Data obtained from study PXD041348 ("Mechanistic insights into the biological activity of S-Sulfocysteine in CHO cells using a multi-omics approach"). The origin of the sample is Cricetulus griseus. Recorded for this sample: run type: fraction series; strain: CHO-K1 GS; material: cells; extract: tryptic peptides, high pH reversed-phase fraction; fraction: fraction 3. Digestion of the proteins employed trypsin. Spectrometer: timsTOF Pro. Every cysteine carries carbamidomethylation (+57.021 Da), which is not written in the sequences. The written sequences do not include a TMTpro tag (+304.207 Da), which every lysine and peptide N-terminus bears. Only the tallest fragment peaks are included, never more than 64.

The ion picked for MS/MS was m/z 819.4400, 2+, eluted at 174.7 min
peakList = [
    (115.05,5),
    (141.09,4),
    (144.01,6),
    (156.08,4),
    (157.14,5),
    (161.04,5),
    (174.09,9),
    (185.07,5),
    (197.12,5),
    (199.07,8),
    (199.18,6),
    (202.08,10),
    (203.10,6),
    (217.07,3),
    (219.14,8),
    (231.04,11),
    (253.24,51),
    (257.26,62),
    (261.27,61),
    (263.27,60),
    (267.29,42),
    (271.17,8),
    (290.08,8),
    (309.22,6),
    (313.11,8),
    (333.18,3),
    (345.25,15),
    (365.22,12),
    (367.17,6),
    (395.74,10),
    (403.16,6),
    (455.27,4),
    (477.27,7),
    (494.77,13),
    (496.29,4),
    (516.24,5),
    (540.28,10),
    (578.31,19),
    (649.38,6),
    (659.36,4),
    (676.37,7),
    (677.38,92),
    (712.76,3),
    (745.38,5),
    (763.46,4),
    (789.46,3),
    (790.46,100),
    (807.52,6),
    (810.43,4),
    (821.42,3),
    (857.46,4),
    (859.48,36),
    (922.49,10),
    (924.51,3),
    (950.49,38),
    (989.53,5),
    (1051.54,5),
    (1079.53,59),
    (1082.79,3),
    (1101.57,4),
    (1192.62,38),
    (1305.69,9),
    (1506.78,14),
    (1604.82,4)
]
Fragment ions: 333.18 [y_3 +NSL] | 477.27 [b_2 +DG] | 578.31 [b_3 +T] | 677.38 [b_4 +V] | 790.46 [b_5 +L] | 950.49 [b_6 +C] | 1079.53 [b_7 +E] | 1192.62 [b_8 +L] | 1305.69 [b_9 +I] | 1506.78 [b_11 +NS] | 659.36 [b_4-H2O] | 922.49 [a_6] | 1051.54 [a_7] | 810.43 [parent-H2O²⁺] | 403.16 [int. LCE] | 516.24 [int. LCEL]
Sequence: DGTVLCELINSL
Confidence: 99%
Mods: only the fixed ones; Chemical formula: C64[13C]7H121N15[15N]2O24S; Monoisotopic mass: 1636.8667 Da; Error: -0.7 ppm; Matched intensity: 42%; Backbone bonds with an ion: 9 of 11; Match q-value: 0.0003; Observed mass: 1636.865 Da; Specificity: one end was not made by the enzyme